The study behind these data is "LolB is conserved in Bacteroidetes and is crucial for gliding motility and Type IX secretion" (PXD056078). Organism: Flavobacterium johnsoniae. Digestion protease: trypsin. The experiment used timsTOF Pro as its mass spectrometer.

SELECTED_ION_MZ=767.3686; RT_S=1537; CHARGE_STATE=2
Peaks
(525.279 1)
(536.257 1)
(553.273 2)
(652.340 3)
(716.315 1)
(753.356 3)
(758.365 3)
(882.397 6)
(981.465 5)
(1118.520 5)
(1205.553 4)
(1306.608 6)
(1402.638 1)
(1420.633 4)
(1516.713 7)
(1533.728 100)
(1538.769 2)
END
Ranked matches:
#1 INTSHVEYETANR 99%
Formula: C64H100N20O24
Theoretical neutral mass: 1532.7219 Da
Share of listed intensity explained: 93%
Source protein: Elongation factor Tu (tuf, A5FIJ9)
Position in protein: 63-75
Organism: Flavobacterium johnsoniae
Precursor neutral mass: 1532.723 Da
Cleavage: one end was not made by the enzyme
Order not fixed by the main ion series: Y8-R13
Annotated peaks: a5 (525.279); b5 (553.273); b6 (652.340); y6 (753.356); parent-H2O++ (758.365); y7 (882.397); y8 (981.465); y9 (1118.520); y10 (1205.553); y11 (1306.608); y12-H2O (1402.638); y12 (1420.633); parent (1533.728)